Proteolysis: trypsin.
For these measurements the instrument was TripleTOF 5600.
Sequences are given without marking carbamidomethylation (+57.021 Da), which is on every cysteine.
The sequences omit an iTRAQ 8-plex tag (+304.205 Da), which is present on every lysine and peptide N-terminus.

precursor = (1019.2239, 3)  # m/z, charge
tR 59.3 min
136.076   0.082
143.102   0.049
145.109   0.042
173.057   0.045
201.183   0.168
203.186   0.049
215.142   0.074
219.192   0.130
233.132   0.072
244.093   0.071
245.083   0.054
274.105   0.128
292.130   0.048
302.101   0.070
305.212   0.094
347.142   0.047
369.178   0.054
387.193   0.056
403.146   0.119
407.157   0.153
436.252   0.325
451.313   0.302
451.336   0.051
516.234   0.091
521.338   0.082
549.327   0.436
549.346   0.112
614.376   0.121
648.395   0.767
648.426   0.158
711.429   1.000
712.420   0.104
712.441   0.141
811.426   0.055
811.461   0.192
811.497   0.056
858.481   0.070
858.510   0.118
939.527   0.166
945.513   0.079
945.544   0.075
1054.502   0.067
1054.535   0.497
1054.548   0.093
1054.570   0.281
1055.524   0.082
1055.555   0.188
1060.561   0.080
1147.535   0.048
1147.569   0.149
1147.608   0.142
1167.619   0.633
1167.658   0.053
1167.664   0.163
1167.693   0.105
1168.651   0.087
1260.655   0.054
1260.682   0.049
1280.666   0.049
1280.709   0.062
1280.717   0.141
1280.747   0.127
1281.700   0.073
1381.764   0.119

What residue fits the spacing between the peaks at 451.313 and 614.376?
With a residue mass of 163.063, tyrosine (Y) matches the gap of 163.063.

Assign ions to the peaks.
y1 451.31
y2 614.38
y3 711.43
y4 858.51
y5 945.54
y6 1060.56
y7 1147.61
y8 1260.68
b1 436.25
b2 549.35
b3 648.40
b4 811.46
b5 939.53
b6 1054.55
b7 1167.62
b8 1280.72
b9 1381.76
a2 521.34
int. GD 173.06
int. QD 244.09
int. YQ 292.13
int. TGDE 403.15
int. YQD 407.16
imm Y 136.08
tag ion 305.21

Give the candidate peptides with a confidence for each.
{"MLVYQDLLTGDELLSDSFPYK": 0.99}

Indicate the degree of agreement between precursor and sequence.
The error is +13.5 ppm relative to the theoretical m/z of 1019.2101.

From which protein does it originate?
Translationally-controlled tumor protein homolog (DS421_19g652280, A0A6B9VAY7), residues 88 to 108 (shared; other genes: 4).